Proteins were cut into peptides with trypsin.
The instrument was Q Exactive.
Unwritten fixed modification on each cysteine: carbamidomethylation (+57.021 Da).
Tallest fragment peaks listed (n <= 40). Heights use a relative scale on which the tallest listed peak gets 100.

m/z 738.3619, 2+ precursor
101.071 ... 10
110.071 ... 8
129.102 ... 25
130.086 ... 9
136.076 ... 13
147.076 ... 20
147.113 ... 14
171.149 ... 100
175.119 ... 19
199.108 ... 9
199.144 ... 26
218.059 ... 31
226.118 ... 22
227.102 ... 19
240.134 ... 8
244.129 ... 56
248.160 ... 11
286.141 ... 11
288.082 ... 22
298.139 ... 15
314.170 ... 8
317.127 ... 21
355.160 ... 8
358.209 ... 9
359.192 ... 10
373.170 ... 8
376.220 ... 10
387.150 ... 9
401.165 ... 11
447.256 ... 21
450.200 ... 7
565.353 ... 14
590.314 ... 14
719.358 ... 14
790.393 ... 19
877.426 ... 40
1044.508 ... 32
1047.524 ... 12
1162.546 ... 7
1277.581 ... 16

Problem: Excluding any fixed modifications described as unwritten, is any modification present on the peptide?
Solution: Yes, record methylation on E10.

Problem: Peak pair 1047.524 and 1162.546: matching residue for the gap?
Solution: The match is aspartate (D): gap 115.022, residue mass 115.027.

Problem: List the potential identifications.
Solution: VVDDGLSAEE[+14.0157]AQTK
ID confidence: 0.85
Lower-ranked matches: other [0.15]

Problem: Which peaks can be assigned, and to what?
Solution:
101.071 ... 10 imm. Q
110.071 ... 8 ?
129.102 ... 25 y1-H2O+
130.086 ... 9 y1-NH3+
136.076 ... 13 ?
147.076 ... 20 ?
147.113 ... 14 y1+
171.149 ... 100 a2+
175.119 ... 19 ?
199.108 ... 9 ?
199.144 ... 26 b2+
218.059 ... 31 ?
226.118 ... 22 ?
227.102 ... 19 ?
240.134 ... 8 ?
244.129 ... 56 ?
248.160 ... 11 y2+
286.141 ... 11 internal-DGL
288.082 ... 22 internal-DDG
298.139 ... 15 ?
314.170 ... 8 b3+
317.127 ... 21 ?
355.160 ... 8 ?
358.209 ... 9 y3-H2O+
359.192 ... 10 y3-NH3+
373.170 ... 8 internal-DGLS
376.220 ... 10 y3+
387.150 ... 9 internal-VDDG
401.165 ... 11 internal-DDGL
447.256 ... 21 y4+
450.200 ... 7 ?
565.353 ... 14 ?
590.314 ... 14 y5+
719.358 ... 14 y6+
790.393 ... 19 y7+
877.426 ... 40 y8+
1044.508 ... 32 ?
1047.524 ... 12 y10+
1162.546 ... 7 y11+
1277.581 ... 16 y12+

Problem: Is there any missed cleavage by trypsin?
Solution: Count: 0.

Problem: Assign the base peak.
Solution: The signal at m/z 171.149 corresponds to a2+, namely the first 2 residues (VV), charge 1+, minus CO.

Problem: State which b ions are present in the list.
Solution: b2 and b3.

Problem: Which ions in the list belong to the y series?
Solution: y1, y2, y3, y4, y5, y6, y7, y8, y10, y11 and y12.